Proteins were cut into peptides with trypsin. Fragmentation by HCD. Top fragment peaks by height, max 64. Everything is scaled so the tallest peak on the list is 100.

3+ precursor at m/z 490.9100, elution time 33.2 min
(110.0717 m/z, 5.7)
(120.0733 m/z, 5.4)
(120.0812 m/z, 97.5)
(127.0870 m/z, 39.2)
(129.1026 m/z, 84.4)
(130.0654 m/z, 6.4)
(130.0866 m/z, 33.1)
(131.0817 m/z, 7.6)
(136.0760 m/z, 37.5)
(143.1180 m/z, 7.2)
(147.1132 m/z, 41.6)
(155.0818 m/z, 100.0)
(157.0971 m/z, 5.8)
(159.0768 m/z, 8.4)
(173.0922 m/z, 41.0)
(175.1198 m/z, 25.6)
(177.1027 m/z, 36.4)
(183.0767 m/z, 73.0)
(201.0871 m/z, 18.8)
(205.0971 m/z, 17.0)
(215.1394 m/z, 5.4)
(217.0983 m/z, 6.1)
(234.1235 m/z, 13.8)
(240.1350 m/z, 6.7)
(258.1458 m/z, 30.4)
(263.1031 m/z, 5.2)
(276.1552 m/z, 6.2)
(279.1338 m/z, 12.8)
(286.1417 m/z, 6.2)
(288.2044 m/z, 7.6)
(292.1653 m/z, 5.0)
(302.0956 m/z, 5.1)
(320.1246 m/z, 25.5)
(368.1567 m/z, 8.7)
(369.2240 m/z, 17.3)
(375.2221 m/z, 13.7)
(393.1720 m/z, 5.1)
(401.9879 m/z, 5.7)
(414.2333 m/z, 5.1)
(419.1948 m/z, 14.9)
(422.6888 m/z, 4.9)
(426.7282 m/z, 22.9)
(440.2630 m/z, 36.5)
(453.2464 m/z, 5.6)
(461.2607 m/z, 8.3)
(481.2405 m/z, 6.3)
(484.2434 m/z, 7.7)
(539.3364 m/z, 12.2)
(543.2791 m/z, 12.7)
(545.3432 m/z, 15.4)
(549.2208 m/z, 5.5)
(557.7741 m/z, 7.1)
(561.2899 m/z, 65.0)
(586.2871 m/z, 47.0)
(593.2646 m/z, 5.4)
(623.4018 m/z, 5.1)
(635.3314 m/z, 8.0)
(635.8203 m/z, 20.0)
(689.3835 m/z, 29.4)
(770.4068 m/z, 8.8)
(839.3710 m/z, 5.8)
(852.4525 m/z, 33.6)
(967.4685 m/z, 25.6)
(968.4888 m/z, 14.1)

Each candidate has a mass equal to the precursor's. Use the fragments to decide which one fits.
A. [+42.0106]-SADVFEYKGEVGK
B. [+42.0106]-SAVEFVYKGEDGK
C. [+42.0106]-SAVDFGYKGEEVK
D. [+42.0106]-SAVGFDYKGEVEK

Choose D, [+42.0106]-SAVGFDYKGEVEK.

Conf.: high
Ion assignments:
- imm. F, 120.08
- y1-H2O, 129.10
- y1-NH3, 130.09
- imm. Y, 136.08
- y1, 147.11
- int. VG, 157.10
- a2, 173.09
- int. GF-CO, 177.10
- b2-H2O, 183.08
- b2, 201.09
- int. GF, 205.10
- y2-H2O, 258.15
- int. FD, 263.10
- y2, 276.16
- int. GEV, 286.14
- int. YK, 292.17
- int. GFD, 320.12
- y3, 375.22
- int. KGEV, 414.23
- int. VGFD, 419.19
- y7++, 426.73
- y8++, 484.24
- y5-H2O, 543.28
- y9++, 557.77
- y5, 561.29
- y10++, 586.29
- y11++, 635.82
- y6, 689.38
- y7, 852.45
- b9, 967.47